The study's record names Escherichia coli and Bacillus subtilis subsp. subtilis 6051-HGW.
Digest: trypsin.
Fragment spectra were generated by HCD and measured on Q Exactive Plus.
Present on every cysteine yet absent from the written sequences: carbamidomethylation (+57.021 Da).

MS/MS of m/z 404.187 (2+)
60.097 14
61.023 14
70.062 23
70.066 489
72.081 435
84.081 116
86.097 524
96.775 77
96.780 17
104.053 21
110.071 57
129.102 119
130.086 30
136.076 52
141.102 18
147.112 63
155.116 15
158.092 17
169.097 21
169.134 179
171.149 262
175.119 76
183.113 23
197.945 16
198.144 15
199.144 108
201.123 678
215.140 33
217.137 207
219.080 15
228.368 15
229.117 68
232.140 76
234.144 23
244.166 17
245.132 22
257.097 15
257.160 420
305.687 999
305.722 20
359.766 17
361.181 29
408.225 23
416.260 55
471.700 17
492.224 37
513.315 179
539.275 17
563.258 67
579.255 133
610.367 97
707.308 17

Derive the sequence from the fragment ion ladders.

Precursor m/z = 404.187, charge = 2+, neutral mass = 806.359 Da.

Start at 19.018 (water plus a proton) and follow the y series from the C-terminus:
y1 175.119: +156.101 = R
y2 232.140: +57.021 = G
y3 361.181: +129.041 = E
y4 492.224: +131.043 = M
y5 579.255: +87.031 = S
Gap from the last y ion to MH+: 228.11 = tentatively D + L/I, or E + V, or M + P, order unknown

The steps fix <228.11>SMEGR, where a mass stands for residues that they leave open.

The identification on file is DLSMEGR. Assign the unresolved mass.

228.11: DL, 228.111 by calculation
Whole peptide: calculated 806.359 Da, measured 806.359.

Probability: 99%
Assigned peaks:
* 86.10 = Imm-L/I
* 104.05 = Imm-M
* 158.09 = y1-17
* 175.12 = y1
* 201.12 = a2
* 229.12 = b2
* 232.14 = y2
* 361.18 = y3
* 492.22 = y4
* 579.26 = y5